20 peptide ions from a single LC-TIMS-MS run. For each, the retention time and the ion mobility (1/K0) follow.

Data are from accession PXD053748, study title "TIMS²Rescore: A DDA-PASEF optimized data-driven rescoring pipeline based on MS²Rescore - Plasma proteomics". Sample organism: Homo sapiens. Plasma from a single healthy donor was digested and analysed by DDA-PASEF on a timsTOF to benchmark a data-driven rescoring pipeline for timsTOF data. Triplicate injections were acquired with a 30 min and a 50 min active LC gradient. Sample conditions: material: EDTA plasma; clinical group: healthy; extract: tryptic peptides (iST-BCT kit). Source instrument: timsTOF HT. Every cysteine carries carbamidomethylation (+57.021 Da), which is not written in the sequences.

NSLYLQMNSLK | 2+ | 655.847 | 24.1 min | 0.982
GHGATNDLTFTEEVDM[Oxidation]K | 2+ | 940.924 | 20.3 min | 1.090
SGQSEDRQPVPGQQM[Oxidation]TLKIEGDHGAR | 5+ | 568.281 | 15.1 min | 0.843
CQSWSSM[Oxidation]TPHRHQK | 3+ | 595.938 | 8.2 min | 0.810
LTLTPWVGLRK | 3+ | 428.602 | 27.9 min | 0.774
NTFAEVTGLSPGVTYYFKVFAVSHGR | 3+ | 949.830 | 31.9 min | 1.134
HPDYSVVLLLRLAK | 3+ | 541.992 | 30.8 min | 0.841
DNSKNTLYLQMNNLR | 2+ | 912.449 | 30.7 min | 1.103
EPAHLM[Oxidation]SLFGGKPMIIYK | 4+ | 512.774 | 27.4 min | 0.865
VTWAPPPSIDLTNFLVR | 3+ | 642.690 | 33.1 min | 0.934
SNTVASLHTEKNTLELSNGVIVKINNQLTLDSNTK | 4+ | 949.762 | 28.1 min | 1.006
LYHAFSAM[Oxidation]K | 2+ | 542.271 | 14.0 min | 0.871
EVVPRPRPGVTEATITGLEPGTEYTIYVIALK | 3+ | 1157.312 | 31.6 min | 1.136
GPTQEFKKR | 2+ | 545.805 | 8.0 min | 0.853
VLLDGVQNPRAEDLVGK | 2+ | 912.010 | 24.1 min | 1.146
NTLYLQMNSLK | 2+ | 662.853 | 26.0 min | 0.972
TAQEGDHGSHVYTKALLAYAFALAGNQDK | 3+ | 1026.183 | 31.0 min | 1.093
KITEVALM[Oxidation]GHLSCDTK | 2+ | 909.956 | 17.8 min | 1.109
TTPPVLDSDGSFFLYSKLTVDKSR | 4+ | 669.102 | 30.6 min | 0.919
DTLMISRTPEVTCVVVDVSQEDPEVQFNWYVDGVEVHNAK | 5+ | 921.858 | 31.3 min | 1.063